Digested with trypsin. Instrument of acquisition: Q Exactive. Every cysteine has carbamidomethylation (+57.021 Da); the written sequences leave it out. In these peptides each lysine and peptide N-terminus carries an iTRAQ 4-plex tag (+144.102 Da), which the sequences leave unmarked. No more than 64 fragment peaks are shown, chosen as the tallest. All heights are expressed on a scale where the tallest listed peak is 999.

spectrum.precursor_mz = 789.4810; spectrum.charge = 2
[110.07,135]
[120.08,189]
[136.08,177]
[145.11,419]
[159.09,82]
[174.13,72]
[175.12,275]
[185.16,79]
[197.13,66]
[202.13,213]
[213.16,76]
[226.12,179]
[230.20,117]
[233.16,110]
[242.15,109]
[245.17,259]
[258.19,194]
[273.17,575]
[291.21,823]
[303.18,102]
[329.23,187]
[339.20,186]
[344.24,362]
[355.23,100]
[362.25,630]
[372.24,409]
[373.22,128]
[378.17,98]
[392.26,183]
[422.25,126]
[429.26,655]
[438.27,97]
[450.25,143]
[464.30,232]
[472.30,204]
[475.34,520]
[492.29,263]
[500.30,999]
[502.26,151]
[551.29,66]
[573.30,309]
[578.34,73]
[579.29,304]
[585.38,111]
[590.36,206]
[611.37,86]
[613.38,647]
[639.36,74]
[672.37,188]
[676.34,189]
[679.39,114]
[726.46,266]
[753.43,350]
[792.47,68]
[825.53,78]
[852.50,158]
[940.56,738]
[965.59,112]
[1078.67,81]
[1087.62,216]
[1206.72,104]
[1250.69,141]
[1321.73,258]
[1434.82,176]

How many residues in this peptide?
A total of 13 residues.

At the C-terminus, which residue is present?
The residue is lysine (K).

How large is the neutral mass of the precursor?
(m/z − 1.00728) × 2 = 1576.947 Da.

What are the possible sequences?
GAVGALLVYDIAK (prob. 99%)

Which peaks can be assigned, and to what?
291.21	y1
362.25	y2
475.34	y3
590.36	y4
753.43	y5
852.50	y6
965.59	y7
1078.67	y8
1206.72	y10
202.13	b1
273.17	b2
372.24	b3
429.26	b4
500.30	b5
613.38	b6
726.46	b7
825.53	b8
174.13	a1
245.17	a2
344.24	a3
472.30	a5
585.38	a6
185.16	LV-CO internal
213.16	LV internal
242.15	GAL internal
355.23	GALL internal
378.17	VYD internal
136.08	imm(Y)
145.11	intact tag

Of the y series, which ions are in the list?
y1, y2, y3, y4, y5, y6, y7, y8 and y10.

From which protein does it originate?
Ras-related protein Rab-11B (Rab11b, P46638), residues 83 to 95 (other genes whose proteins hold it: 1).

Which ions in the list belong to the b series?
b1, b2, b3, b4, b5, b6, b7 and b8.

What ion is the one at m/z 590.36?
The ion observed at m/z 590.36 is y4. It represents the last 4 residues (DIAK), charge 1+.